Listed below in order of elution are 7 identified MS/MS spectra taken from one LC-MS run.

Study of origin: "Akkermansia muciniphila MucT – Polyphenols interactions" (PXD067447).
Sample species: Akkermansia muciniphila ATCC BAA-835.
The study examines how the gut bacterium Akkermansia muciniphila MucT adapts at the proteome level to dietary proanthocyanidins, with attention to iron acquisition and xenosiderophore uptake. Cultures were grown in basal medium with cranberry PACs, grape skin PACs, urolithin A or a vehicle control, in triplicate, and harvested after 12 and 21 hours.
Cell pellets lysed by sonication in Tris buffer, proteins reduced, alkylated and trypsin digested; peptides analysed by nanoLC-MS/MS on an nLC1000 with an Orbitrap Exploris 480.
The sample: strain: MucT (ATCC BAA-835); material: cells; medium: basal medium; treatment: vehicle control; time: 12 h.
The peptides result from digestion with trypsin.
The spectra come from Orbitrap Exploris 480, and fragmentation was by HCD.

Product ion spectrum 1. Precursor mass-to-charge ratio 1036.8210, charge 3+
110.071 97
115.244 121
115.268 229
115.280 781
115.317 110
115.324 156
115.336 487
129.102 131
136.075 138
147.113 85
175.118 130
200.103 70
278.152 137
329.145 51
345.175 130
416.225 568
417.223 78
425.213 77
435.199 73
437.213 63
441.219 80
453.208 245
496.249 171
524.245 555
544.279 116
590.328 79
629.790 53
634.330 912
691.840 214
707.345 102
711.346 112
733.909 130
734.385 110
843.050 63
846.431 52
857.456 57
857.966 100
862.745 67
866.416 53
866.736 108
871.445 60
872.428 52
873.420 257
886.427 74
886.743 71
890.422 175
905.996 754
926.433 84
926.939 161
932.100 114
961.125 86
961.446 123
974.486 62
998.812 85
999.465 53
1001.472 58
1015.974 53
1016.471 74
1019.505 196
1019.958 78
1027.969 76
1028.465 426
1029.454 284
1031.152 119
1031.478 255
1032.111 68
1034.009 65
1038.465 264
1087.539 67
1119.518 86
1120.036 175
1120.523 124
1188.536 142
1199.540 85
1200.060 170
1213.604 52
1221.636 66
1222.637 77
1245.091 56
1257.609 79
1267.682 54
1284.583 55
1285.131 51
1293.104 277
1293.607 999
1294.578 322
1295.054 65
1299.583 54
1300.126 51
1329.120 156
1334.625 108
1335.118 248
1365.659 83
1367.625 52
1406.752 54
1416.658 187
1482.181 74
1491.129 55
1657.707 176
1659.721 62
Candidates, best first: {"DLSHAPLHGAEEPSVGEVCRTPDQAAYMK": "90%"}
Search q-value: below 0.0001
Protein match: Anthranilate synthase (Amuc_1531, B2ULG5)
Protein positions: 167-195
Precursor neutral mass: 3107.441 Da
Labelled peaks: 147.11 (y1), 278.15 (y2), 441.22 (y3), 711.35 (y6), 691.84 (y12²⁺), 926.43 (y17²⁺), 1119.52 (y21²⁺), 1293.10 (y24²⁺), 453.21 (b4), 524.25 (b5), 734.39 (b7), 871.45 (b8), 1257.61 (b12), 1199.54 (b23²⁺), 1334.63 (b26²⁺), 129.10 (y1-H2O), 1284.58 (y24-NH3²⁺), 435.20 (b4-H2O), 1034.01 (b20-H2O²⁺), 425.21 (a4), 496.25 (a5), 1031.15 (precursor-NH3³⁺), 110.07 (Imm-H), 136.08 (Imm-Y), 926.94 (y17²⁺ isotope), 1031.48 (precursor-NH3³⁺ isotope), 1335.12 (b26²⁺ isotope)

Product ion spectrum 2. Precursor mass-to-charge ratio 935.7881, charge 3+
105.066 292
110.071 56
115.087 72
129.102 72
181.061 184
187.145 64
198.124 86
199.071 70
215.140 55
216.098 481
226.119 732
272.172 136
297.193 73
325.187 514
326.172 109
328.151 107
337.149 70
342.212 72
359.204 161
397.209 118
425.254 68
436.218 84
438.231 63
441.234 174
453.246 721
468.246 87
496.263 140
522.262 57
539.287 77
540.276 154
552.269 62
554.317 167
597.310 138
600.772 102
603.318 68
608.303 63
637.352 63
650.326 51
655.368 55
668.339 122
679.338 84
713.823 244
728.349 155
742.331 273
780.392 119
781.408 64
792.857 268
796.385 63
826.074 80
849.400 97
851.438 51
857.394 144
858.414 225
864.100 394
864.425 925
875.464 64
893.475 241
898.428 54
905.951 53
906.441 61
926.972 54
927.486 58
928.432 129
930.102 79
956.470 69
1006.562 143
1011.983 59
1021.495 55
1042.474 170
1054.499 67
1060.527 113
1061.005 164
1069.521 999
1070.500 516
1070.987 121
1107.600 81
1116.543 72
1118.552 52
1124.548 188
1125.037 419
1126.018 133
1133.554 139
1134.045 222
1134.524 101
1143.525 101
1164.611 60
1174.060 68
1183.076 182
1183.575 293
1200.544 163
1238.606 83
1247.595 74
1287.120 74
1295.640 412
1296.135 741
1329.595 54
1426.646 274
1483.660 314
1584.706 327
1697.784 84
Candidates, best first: {"SQPQVQPETLITGPEGTNAEMTHSRP": "99%"}
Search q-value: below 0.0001
Protein match: DNA-3-methyladenine glycosylase I (Amuc_1991, B2UP31)
Protein positions: 195-220
Precursor neutral mass: 2804.342 Da
Labelled peaks: 272.17 (y2), 359.20 (y3), 496.26 (y4), 597.31 (y5), 728.35 (y6), 857.39 (y7), 928.43 (y8), 1042.47 (y9), 1143.53 (y10), 1200.54 (y11), 600.77 (y11²⁺), 1329.60 (y12), 1426.65 (y13), 713.82 (y13²⁺), 1483.66 (y14), 742.33 (y14²⁺), 1584.71 (y15), 792.86 (y15²⁺), 1697.78 (y16), 849.40 (y16²⁺), 956.47 (y18²⁺), 1069.52 (y20²⁺), 1183.08 (y22²⁺), 1295.64 (y24²⁺), 216.10 (b2), 540.28 (b5), 668.34 (b6), 1011.98 (y19-H2O²⁺), 1061.01 (y20-NH3²⁺), 1125.04 (y21-NH3²⁺), 1287.12 (y24-NH3²⁺), 199.07 (b2-NH3), 522.26 (b5-H2O), 650.33 (b6-H2O), 187.15 (internal TL-CO), 198.12 (internal QP-CO), 215.14 (internal TL), 226.12 (internal QP), 325.19 (internal PQV), 328.15 (internal PET), 441.23 (internal PETL), 453.25 (internal QPQV), 554.32 (internal PETLI), 655.37 (internal PETLIT), 679.34 (internal PQVQPE), 110.07 (Imm-H), 1183.58 (y22²⁺ isotope), 1296.14 (y24²⁺ isotope)

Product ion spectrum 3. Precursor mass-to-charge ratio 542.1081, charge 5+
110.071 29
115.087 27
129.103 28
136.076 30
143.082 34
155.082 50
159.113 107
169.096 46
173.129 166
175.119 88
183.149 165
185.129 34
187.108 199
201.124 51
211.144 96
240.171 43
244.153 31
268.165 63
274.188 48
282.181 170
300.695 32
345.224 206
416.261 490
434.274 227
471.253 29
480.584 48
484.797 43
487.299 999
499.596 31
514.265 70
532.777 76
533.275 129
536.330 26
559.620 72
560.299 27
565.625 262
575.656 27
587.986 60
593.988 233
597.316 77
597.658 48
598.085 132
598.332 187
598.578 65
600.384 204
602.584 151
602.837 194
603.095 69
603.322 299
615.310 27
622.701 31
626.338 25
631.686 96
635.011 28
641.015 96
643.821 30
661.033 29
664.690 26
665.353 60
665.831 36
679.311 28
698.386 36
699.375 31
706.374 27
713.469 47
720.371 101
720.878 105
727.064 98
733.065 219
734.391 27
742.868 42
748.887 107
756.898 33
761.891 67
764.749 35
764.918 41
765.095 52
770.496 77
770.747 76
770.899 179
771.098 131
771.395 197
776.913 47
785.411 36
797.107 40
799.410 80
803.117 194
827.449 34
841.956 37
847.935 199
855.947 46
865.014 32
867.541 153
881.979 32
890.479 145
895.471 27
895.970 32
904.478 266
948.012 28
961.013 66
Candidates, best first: {"VSLPLSEDHSVLRPAHTPGLIAAAVR": "99%"}
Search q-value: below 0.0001
Protein match: Phenylalanine--tRNA ligase beta subunit (pheT, B2UP38)
Protein positions: 576-601
Precursor neutral mass: 2705.504 Da
Labelled peaks: 175.12 (y1), 274.19 (y2), 345.22 (y3), 416.26 (y4), 487.30 (y5), 244.15 (y5²⁺), 600.38 (y6), 300.70 (y6²⁺), 713.47 (y7), 867.54 (y9), 434.27 (y9²⁺), 484.80 (y10²⁺), 865.01 (y17²⁺), 622.70 (y18³⁺), 733.07 (y21³⁺), 803.12 (y23³⁺), 187.11 (b2), 665.35 (b19³⁺), 169.10 (b2-H2O), 282.18 (b3-H2O), 159.11 (a2), 268.17 (internal PGL), 110.07 (Imm-H)

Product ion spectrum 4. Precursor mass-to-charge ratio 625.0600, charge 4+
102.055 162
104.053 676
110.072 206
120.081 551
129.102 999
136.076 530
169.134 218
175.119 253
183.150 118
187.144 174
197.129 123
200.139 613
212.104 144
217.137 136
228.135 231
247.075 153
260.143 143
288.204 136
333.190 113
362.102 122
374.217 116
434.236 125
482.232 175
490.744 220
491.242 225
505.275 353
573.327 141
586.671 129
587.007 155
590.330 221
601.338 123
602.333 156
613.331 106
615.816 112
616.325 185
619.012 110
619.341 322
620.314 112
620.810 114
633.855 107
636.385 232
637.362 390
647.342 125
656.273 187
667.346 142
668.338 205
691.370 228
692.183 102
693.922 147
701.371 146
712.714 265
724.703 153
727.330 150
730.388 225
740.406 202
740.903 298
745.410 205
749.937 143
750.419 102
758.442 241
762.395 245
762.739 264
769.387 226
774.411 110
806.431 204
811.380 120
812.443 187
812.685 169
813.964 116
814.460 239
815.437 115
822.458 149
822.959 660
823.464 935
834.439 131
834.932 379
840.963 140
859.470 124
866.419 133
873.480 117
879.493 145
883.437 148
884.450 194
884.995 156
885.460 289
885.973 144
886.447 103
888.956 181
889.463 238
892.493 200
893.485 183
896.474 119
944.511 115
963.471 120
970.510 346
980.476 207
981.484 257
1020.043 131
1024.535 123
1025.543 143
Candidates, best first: {"MDDPVYDYELAKLAVHPHAQGK": "90%"}
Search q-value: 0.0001
Protein match: Transcriptional regulator, MarR family with acetyltransferase activity (Amuc_0834, B2UQD2)
Protein positions: 232-253
Precursor neutral mass: 2496.211 Da
Labelled peaks: 774.41 (y7), 873.48 (y8), 944.51 (y9), 749.94 (y14²⁺), 970.51 (y17²⁺), 647.34 (y17³⁺), 1020.04 (y18²⁺), 712.71 (y19³⁺), 247.08 (b2), 362.10 (b3), 129.10 (y1-H2O), 620.31 (y6-NH3), 822.46 (y15-H2O²⁺), 822.96 (y15-NH3²⁺), 620.81 (precursor-NH3⁴⁺), 102.06 (Imm-E), 104.05 (Imm-M), 110.07 (Imm-H), 136.08 (Imm-Y), 823.46 (y15-NH3²⁺ isotope)

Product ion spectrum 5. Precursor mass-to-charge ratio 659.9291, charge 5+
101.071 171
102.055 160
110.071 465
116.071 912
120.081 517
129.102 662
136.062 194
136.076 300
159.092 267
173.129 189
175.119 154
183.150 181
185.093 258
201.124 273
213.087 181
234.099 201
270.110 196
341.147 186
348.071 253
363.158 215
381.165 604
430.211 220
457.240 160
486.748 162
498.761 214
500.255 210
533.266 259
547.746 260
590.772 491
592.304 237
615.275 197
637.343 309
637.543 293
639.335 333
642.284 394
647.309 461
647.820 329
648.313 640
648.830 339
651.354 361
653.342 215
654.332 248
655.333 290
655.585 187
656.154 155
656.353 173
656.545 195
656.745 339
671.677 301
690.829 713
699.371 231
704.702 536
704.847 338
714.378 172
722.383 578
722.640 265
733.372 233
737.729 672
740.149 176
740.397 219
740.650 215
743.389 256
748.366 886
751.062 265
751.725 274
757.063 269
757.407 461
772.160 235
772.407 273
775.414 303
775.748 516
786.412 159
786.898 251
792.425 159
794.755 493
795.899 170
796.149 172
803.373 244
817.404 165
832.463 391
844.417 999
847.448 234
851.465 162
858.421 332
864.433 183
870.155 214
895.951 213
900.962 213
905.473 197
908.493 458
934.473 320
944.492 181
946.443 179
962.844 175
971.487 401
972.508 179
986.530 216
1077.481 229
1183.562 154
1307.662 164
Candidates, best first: {"GWHPLLLDNHLFEDISLDDAREHGKEAAP": "90%"}
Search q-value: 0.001
Protein match: 4-phytase (Amuc_0145, B2ULU5)
Protein positions: 591-619
Precursor neutral mass: 3294.609 Da
Labelled peaks: 116.07 (y1), 533.27 (y10²⁺), 648.31 (y12²⁺), 704.85 (y13²⁺), 748.37 (y14²⁺), 972.51 (y26³⁺), 381.17 (b3), 592.30 (b10²⁺), 722.38 (b12²⁺), 786.90 (b13²⁺), 844.42 (b14²⁺), 900.96 (b15²⁺), 795.90 (y15-H2O²⁺), 363.16 (b3-H2O), 102.06 (Imm-E), 110.07 (Imm-H), 120.08 (Imm-F), 159.09 (Imm-W)

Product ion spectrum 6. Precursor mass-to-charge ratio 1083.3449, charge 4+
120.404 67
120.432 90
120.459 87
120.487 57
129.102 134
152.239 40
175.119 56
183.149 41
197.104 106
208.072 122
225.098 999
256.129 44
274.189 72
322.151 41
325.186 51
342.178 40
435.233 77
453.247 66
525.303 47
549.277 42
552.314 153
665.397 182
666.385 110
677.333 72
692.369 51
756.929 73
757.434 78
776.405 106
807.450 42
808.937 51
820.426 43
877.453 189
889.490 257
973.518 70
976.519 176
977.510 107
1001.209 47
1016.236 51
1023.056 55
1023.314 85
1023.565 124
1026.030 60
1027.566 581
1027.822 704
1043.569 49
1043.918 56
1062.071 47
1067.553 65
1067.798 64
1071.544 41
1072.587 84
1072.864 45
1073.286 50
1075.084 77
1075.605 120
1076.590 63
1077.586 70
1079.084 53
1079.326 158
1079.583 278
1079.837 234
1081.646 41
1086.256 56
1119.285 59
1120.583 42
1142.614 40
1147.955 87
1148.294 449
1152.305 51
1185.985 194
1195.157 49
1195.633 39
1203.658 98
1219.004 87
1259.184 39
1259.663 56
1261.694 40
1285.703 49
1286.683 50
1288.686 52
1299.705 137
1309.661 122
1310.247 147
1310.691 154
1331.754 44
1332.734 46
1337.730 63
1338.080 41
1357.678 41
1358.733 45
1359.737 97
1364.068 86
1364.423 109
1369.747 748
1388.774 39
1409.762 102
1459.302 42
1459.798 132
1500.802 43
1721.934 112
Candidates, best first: {"SHPINQVIPEGLKVTVTENTKVTVEGIDKQVVGQFAAEVR": "99%"}
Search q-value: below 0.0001
Protein match: Large ribosomal subunit protein uL6 (rplF, B2UQM5)
Protein positions: 110-149
Precursor neutral mass: 4329.350 Da
Labelled peaks: 175.12 (y1), 274.19 (y2), 692.37 (y6), 820.43 (y7), 877.45 (y8), 976.52 (y9), 1075.61 (y10), 1203.66 (y11), 1331.75 (y12), 666.39 (y12²⁺), 808.94 (y15²⁺), 973.52 (y18²⁺), 1023.06 (y19²⁺), 1259.18 (y23²⁺), 1409.76 (y26²⁺), 1459.30 (y27²⁺), 1072.59 (y30³⁺), 1147.96 (y32³⁺), 225.10 (b2), 322.15 (b3), 435.23 (b4), 549.28 (b5), 677.33 (b6), 776.41 (b7), 889.49 (b8), 1285.70 (b12), 756.93 (b14²⁺), 807.45 (b15²⁺), 1079.58 (b20²⁺), 197.10 (a2), 1079.08 (precursor-NH3⁴⁺), 325.19 (internal PIN), 342.18 (internal NQV), 453.25 (internal PINQ), 525.30 (internal PEGLK), 552.31 (internal PINQV), 665.40 (internal PINQVI), 757.43 (b14²⁺ isotope), 1023.57 (y19²⁺ isotope), 1079.33 (precursor-NH3⁴⁺ isotope), 1459.80 (y27²⁺ isotope)

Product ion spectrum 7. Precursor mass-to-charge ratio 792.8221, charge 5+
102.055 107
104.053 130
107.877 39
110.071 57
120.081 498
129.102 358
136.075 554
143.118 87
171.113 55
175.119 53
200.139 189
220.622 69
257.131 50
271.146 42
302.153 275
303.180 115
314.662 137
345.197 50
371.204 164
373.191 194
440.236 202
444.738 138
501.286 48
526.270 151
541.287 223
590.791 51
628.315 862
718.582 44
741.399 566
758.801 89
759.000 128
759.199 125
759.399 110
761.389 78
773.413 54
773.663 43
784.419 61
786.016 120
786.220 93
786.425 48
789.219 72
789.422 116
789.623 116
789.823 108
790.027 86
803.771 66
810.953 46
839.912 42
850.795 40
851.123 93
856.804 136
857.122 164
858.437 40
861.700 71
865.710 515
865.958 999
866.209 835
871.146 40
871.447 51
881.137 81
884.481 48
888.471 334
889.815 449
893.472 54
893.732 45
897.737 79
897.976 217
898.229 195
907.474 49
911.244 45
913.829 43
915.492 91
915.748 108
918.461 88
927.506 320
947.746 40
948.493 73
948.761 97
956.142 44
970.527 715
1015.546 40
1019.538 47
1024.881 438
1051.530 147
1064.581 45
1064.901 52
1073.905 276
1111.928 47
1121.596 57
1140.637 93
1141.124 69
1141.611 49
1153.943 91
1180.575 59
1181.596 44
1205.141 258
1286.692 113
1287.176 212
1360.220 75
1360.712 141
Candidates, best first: {"GLMAKPSGEIIERPITANFREGLSVLEYFISTHGAR": "90%"}
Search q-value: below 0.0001
Protein match: DNA-directed RNA polymerase subunit beta' (rpoC, B2UQY1)
Protein positions: 747-782
Precursor neutral mass: 3959.074 Da
Labelled peaks: 175.12 (y1), 303.18 (y3), 440.24 (y4), 220.62 (y4²⁺), 541.29 (y5), 271.15 (y5²⁺), 628.32 (y6), 314.66 (y6²⁺), 741.40 (y7), 371.20 (y7²⁺), 888.47 (y8), 444.74 (y8²⁺), 1051.53 (y9), 526.27 (y9²⁺), 1180.58 (y10), 590.79 (y10²⁺), 1121.60 (y30³⁺), 1153.94 (y31³⁺), 758.80 (y34⁵⁺), 171.11 (b2), 302.15 (b3), 373.19 (b4), 501.29 (b5), 889.82 (b25³⁺), 927.51 (b26³⁺), 970.53 (b27³⁺), 1024.88 (b28³⁺), 1073.91 (b29³⁺), 143.12 (a2), 345.20 (a4), 789.22 (precursor-H2O⁵⁺), 789.42 (precursor-NH3⁵⁺), 200.14 (internal AK), 102.06 (Imm-E), 104.05 (Imm-M), 110.07 (Imm-H), 120.08 (Imm-F), 136.08 (Imm-Y), 759.00 (y34⁵⁺ isotope), 759.20 (y34⁵⁺ 2nd isotope), 759.40 (y34⁵⁺ 3rd isotope), 789.62 (precursor-NH3⁵⁺ isotope), 789.82 (precursor-NH3⁵⁺ 2nd isotope), 790.03 (precursor-NH3⁵⁺ 3rd isotope)